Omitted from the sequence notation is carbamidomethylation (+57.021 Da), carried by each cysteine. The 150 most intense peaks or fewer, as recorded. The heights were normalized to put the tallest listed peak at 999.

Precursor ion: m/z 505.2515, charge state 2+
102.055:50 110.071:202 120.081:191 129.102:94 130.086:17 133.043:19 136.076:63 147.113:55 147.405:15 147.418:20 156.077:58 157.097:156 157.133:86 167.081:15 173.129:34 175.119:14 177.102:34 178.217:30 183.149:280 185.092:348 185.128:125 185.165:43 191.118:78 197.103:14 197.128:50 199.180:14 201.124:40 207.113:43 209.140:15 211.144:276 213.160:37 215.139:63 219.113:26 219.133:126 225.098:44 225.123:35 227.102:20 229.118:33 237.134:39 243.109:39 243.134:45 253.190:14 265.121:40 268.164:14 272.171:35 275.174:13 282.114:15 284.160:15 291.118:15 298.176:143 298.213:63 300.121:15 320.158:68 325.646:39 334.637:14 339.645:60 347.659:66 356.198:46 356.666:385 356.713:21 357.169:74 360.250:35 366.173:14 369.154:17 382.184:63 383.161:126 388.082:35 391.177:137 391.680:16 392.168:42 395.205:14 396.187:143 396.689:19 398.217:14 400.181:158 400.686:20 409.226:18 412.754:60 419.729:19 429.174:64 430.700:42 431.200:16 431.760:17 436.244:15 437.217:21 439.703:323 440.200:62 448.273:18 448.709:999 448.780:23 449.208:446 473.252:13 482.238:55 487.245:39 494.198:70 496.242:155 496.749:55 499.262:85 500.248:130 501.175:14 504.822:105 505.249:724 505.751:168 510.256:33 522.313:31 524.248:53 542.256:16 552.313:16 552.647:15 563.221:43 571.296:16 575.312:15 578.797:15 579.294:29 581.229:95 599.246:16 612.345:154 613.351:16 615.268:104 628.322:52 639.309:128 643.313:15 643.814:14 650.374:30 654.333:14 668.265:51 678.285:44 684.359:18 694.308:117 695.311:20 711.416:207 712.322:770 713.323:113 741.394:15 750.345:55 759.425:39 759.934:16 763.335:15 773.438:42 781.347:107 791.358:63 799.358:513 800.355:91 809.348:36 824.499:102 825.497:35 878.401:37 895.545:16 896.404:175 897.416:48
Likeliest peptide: LPSPDSGHSL, firm
Mods: none | Theoretical neutral mass: 1008.4876 Da | Bond coverage: 7 of 9 | Termini: one end was not made by the enzyme | Order taken from the database: S6-H8
What each peak is: {"110.071": "imm(H)", "157.097": "internal PS-CO", "167.081": "internal PS-H2O", "183.149": "a2", "185.092": "internal PS", "197.103": "internal HS-CO", "201.124": "y2-H2O", "211.144": "b2", "219.133": "y2", "225.098": "internal HS", "282.114": "internal SGH", "298.176": "b3", "300.121": "internal SPD", "347.659": "y7-H2O++", "356.666": "y7++", "357.169": "y7++ isotope", "369.154": "internal SGHS", "391.177": "y8-H2O++", "391.680": "y8-H2O++ isotope", "395.205": "y4-H2O", "396.187": "b8++", "396.689": "b8++ isotope", "400.181": "y8++", "400.686": "y8++ isotope", "430.700": "b9-H2O++", "431.200": "b9-H2O++ isotope", "439.703": "b9++", "440.200": "b9++ isotope", "448.709": "y9++", "449.208": "y9++ isotope", "482.238": "y5-H2O", "494.198": "internal PDSGH", "496.242": "prec-H2O++", "496.749": "prec-H2O++ isotope", "500.248": "y5", "505.249": "prec++", "505.751": "prec++ isotope", "510.256": "b5", "581.229": "internal PDSGHS", "615.268": "y6", "694.308": "y7-H2O", "695.311": "y7-H2O isotope", "712.322": "y7", "713.323": "y7 isotope", "781.347": "y8-H2O", "799.358": "y8", "800.355": "y8 isotope", "878.401": "b9", "896.404": "y9", "897.416": "y9 isotope"}

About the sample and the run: Conditions of this sample: run type: standard; material: synthetic tryptic peptide pool. The instrument in this experiment was Orbitrap Fusion ETD; ions were fragmented by HCD. The sample consists of synthetic peptides.